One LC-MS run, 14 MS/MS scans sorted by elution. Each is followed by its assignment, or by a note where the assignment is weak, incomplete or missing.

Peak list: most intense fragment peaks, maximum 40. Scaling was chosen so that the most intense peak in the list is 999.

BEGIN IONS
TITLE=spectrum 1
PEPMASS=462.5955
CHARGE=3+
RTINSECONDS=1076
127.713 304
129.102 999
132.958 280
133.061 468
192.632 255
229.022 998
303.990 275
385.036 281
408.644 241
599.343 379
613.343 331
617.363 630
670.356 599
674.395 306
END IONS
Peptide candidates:
- KKTSATVGPKAPSGG	high
Peaks accounted for: [(129.102, "b2++"), (133.061, "y2"), (599.343, "b6-H2O"), (617.363, "b6"), (670.356, "y8")]

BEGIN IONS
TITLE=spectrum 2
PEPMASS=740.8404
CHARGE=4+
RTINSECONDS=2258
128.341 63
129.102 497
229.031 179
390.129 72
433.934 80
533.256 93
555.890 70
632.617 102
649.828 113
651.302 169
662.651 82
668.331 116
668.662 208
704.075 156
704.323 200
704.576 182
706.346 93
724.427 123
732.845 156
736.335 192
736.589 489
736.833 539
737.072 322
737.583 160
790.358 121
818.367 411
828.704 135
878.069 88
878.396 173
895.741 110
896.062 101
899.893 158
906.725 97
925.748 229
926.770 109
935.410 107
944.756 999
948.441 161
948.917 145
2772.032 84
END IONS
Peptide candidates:
- KGGSFGGRSSGSPYGGGYGSGGGSGGYGSRRF	high
Peaks accounted for: [(533.256, "b12++"), (632.617, "y20+++"), (651.302, "y14++"), (732.845, "y15++"), (736.335, "prec-H2O++++"), (736.589, "prec-NH3++++"), (818.367, "y18++"), (828.704, "y27+++"), (899.893, "y19++"), (906.725, "y29+++"), (925.748, "y30+++"), (944.756, "y31+++")]

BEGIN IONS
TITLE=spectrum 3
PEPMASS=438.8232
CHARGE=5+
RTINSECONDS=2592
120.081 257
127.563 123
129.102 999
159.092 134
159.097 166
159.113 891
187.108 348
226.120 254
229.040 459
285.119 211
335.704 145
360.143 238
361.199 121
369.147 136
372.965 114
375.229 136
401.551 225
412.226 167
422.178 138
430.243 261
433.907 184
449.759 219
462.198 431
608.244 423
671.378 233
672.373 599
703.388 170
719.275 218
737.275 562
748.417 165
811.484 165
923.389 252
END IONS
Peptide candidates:
- KRGDQLLSVNGVSVEGEHHE	high
Peaks accounted for: [(285.119, "y2"), (360.143, "y6-H2O++"), (369.147, "y6++"), (422.178, "y3"), (449.759, "b8++"), (462.198, "y8++"), (608.244, "y5"), (719.275, "y6-H2O"), (737.275, "y6"), (811.484, "b7"), (923.389, "y8")]

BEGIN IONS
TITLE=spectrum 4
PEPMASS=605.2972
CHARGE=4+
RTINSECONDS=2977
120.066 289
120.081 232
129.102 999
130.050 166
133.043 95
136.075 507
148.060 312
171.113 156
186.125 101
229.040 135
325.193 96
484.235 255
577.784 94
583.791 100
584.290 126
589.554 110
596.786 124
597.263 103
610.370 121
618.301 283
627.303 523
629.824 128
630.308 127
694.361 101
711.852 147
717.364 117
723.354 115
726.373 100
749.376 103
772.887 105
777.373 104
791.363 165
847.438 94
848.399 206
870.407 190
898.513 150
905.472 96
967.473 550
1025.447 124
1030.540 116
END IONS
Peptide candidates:
- KNVLGHM[+15.9949]QQGGSPTPFDRNFAT	high
Peaks accounted for: [(120.066, "y1"), (120.081, "imm. F"), (325.193, "b6++"), (484.235, "y8++"), (583.791, "b11++"), (584.290, "b11++ isotope"), (618.301, "b12-H2O++"), (627.303, "b12++"), (717.364, "b14-H2O++"), (723.354, "y6"), (777.373, "int PFDRNF"), (870.407, "y7"), (967.473, "y8")]

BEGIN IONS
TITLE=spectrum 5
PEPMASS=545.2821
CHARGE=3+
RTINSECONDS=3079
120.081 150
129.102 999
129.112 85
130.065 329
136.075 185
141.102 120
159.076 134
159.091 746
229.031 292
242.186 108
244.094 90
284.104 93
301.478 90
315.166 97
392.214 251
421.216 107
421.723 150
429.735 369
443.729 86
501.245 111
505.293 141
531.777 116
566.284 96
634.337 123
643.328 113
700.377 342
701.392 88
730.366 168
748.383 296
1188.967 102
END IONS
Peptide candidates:
- KAKWDAWNELKGTS	high
Peaks accounted for: [(159.091, "imm. W"), (392.214, "y4"), (443.729, "b7++"), (501.245, "int AKWD"), (505.293, "y5"), (634.337, "y6"), (700.377, "b6"), (730.366, "y7-H2O"), (748.383, "y7")]

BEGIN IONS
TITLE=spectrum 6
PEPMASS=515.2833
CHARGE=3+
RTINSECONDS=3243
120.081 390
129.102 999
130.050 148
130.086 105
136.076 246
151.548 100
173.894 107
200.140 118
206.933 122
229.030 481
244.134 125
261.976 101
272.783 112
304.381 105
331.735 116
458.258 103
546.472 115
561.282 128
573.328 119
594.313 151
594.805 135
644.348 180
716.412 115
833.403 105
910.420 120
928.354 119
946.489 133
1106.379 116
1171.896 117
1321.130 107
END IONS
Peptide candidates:
- KQVEILNRYPHF	high
Peaks accounted for: [(120.081, "b2-H2O++"), (136.076, "imm. Y"), (594.805, "y9++"), (644.348, "y10++"), (833.403, "y6"), (946.489, "y7")]

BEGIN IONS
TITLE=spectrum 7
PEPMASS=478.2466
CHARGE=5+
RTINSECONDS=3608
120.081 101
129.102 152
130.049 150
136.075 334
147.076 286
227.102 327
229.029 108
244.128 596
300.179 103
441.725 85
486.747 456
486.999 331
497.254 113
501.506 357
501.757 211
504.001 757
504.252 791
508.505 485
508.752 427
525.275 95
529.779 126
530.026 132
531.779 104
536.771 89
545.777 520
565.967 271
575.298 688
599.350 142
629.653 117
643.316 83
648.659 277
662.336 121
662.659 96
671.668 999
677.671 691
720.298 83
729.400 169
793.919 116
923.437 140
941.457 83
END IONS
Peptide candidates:
- KRGSGKDSHHPARTAHYGSLPQ	high
Peaks accounted for: [(130.049, "y1-NH3"), (136.075, "imm. Y"), (147.076, "y1"), (227.102, "y2-NH3"), (244.128, "y2"), (536.771, "b10-H2O++"), (545.777, "b10++"), (575.298, "b16+++"), (629.653, "b17+++"), (648.659, "b18+++"), (677.671, "b19+++"), (729.400, "b7"), (793.919, "b15++")]

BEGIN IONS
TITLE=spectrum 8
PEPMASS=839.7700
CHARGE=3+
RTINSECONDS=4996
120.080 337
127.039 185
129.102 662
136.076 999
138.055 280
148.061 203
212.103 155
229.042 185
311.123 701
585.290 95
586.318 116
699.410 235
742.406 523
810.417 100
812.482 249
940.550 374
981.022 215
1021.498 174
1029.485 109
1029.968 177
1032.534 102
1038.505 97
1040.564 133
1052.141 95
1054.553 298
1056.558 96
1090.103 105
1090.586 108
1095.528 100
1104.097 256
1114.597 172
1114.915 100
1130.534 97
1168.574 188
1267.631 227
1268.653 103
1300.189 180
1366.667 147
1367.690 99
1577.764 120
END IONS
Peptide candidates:
- KQTEVLLQPNPNARIEEFVYE	high
Peaks accounted for: [(120.080, "b2-H2O++"), (136.076, "imm. Y"), (148.061, "y1"), (212.103, "int PN"), (311.123, "y2"), (586.318, "b5"), (699.410, "b6"), (812.482, "b7"), (940.550, "b8"), (981.022, "b17++"), (1054.553, "b18++"), (1104.097, "b19++"), (1366.667, "y11"), (1577.764, "y13")]

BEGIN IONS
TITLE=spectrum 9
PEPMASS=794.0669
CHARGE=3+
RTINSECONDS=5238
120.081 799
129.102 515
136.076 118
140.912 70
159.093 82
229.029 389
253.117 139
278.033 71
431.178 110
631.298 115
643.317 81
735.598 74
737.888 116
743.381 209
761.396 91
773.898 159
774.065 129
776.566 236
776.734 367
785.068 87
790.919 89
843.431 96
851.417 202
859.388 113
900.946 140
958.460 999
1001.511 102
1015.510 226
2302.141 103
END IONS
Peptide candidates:
- KDC[+57.0215]QVIDGRNVTVTDVDIVFS	high
Peaks accounted for: [(120.081, "imm. F"), (253.117, "y2"), (431.178, "int TDVD"), (643.317, "b11++"), (743.381, "b13++"), (761.396, "y14++"), (851.417, "b15++"), (859.388, "b7"), (900.946, "b16++"), (958.460, "b17++")]

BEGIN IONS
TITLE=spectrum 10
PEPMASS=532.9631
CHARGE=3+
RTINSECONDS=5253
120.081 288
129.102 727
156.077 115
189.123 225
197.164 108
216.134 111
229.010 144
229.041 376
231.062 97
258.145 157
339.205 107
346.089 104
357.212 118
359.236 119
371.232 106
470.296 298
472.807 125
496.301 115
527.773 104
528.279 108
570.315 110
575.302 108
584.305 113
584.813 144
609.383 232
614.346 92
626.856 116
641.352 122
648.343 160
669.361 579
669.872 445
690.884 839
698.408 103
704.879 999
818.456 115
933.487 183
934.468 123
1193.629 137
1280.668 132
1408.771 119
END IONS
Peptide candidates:
- KSFLDSGYRILGAVA	high
Peaks accounted for: [(120.081, "imm. F"), (189.123, "y2"), (216.134, "b2"), (527.773, "b9++"), (528.279, "b9++ isotope"), (575.302, "b10-H2O++"), (584.305, "b10++"), (669.361, "b12++"), (704.879, "b13++"), (1408.771, "b13")]

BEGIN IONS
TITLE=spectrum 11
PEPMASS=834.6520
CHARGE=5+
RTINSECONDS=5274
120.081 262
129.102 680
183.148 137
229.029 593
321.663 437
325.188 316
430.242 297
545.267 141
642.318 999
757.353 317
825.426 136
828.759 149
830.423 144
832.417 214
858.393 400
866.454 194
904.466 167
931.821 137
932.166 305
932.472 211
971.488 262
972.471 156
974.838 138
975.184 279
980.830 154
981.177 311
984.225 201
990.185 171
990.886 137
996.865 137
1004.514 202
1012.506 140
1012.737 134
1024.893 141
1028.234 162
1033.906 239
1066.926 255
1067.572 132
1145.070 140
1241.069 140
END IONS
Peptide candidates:
- KVLTPTQVKNRPTSISWDGLDSGKLYTLVLTDPDAPSR	low
Peaks accounted for: [(321.663, "y6++"), (430.242, "y4"), (545.267, "y5"), (642.318, "y6"), (757.353, "y7"), (858.393, "y8"), (971.488, "y9"), (1033.906, "b28+++"), (1066.926, "b29+++")]

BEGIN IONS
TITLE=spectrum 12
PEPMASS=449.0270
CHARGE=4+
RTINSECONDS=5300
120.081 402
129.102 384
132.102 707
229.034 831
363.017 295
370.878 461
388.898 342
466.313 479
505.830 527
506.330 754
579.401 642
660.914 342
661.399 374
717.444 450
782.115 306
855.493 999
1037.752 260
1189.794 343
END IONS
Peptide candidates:
- KIKAAVEDPRVLLLDL	high
Peaks accounted for: [(132.102, "y1"), (466.313, "int PRVL"), (579.401, "int PRVLL"), (660.914, "b12++"), (717.444, "b13++"), (855.493, "b8")]

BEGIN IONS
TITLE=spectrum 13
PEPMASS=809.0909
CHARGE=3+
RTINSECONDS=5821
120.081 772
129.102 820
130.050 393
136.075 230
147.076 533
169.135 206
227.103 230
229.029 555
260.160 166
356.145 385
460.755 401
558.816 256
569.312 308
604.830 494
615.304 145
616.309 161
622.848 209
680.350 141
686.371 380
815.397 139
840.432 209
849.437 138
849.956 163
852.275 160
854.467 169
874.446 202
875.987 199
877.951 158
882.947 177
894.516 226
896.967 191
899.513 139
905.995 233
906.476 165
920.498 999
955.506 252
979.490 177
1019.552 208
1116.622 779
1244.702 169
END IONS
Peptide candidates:
- KRLGPGGLDPVEVYESLPEELQ	low
Peaks accounted for: [(130.050, "y1-NH3"), (136.075, "imm. Y"), (147.076, "y1"), (260.160, "y2"), (356.145, "int PEE"), (615.304, "y5"), (840.432, "b16-H2O++"), (849.437, "b16++"), (894.516, "b9"), (896.967, "b17-H2O++"), (905.995, "b17++")]
Probably mixed in: KSEVEIPATVTAFVFEEDGAPVPALRQHAQ, charge 4, m/z 809.92; its peaks: b6 686.371, b8 854.467, b9 955.506, y10 1116.622

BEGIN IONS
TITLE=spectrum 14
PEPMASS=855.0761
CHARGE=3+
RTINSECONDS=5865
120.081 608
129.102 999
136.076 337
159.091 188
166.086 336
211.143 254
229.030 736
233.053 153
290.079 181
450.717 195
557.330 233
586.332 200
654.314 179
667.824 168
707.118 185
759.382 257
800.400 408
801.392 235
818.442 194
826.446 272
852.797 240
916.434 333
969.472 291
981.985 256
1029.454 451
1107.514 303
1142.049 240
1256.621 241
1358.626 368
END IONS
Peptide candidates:
- KSLDLFNC[+57.0215]EVTNLNDYRESVF	high
Peaks accounted for: [(120.081, "imm. F"), (136.076, "imm. Y"), (166.086, "y1"), (557.330, "b5"), (654.314, "b11++"), (800.400, "y6"), (818.442, "b7"), (1107.514, "b9")]

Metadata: In terms of species, the sample is from Homo sapiens. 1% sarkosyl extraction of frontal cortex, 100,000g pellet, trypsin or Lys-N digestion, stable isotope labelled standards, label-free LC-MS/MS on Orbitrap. Recorded for this sample: material: frontal cortex; clinical group: Alzheimer's disease. Protease used: Lys-N. The instrument was Orbitrap Eclipse, and the fragmentation method was HCD.